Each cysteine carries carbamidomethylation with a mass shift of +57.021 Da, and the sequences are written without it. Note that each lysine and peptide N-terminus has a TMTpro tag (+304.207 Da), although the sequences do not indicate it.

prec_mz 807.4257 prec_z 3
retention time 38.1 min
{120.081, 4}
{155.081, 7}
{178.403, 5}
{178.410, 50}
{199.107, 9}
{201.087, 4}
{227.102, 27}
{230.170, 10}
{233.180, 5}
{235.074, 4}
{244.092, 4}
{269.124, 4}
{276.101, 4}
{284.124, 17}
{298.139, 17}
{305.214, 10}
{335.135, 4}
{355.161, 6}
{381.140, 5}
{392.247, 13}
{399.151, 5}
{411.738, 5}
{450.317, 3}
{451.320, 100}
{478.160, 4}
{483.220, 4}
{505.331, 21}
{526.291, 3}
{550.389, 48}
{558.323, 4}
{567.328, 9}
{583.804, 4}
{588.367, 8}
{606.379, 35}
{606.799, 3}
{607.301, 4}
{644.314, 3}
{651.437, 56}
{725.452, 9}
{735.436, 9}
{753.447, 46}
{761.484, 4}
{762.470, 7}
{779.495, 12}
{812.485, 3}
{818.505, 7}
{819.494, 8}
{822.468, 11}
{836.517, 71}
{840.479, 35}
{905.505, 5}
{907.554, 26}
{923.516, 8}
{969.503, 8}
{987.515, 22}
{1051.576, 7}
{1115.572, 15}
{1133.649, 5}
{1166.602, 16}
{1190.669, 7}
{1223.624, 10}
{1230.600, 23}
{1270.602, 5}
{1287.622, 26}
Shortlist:
* SLTFSM[Oxidation]QDGPEAGQTVK (0.99)
Modified residues: oxidation on M6
Bonds covered: 15 of 16
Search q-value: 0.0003
Species: Homo sapiens
Precursor neutral mass: 2419.255 Da
Specificity: one end was not made by the enzyme
Stretches of unproven order: P10-E11
Peak assignments: imm F 120.08, int GP 155.08, int PE-CO 199.11, int EA 201.09, int PE 227.10, int SM[Oxidation] 235.07, int QD 244.09, int M[Oxidation]Q 276.10, int GPE 284.12, int PEA 298.14, cleaved tag 305.21, int GPEA 355.16, b1 392.25, int DGPE 399.15, y1 451.32, int SM[Oxidation]QD 478.16, int PEAGQ 483.22, b2 505.33, y2 550.39, y8-H2O++ 558.32, y8++ 567.33, b3-H2O 588.37, b3 606.38, y3 651.44, a4 725.45, b4-H2O 735.44, b4 753.45, y4-H2O 761.48, y4-NH3 762.47, y4 779.50, a5 812.49, y5-H2O 818.51, y5-NH3 819.49, b5-H2O 822.47, y5 836.52, b5 840.48, y6 907.55, b6-CH4SO 923.52, b6-H2O 969.50, b6 987.52, b7-CH4SO 1051.58, b7 1115.57, y8 1133.65, b8-CH4SO 1166.60, y9 1190.67, b9-CH4SO 1223.62, b8 1230.60, b9-NH3 1270.60, b9 1287.62

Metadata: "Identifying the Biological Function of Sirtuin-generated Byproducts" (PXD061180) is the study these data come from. The origin of the sample is Homo sapiens. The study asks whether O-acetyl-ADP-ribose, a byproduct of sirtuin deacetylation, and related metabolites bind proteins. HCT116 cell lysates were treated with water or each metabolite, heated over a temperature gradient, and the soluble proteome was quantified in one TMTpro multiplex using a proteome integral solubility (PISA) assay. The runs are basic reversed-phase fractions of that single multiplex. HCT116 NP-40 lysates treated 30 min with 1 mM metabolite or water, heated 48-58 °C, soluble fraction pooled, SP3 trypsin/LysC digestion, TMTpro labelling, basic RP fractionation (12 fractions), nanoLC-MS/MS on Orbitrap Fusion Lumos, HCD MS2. The sample: strain: HCT116; material: cell lysate; extract: soluble fraction after 48-58 °C heat gradient; multiplexed treatments: water control, O-acetyl-ADP-ribose, ADP-ribose, nicotinamide, NAD, AMP (1 mM each). For digestion, trypsin was used. The spectra come from Orbitrap Fusion Lumos, and fragmentation was by HCD.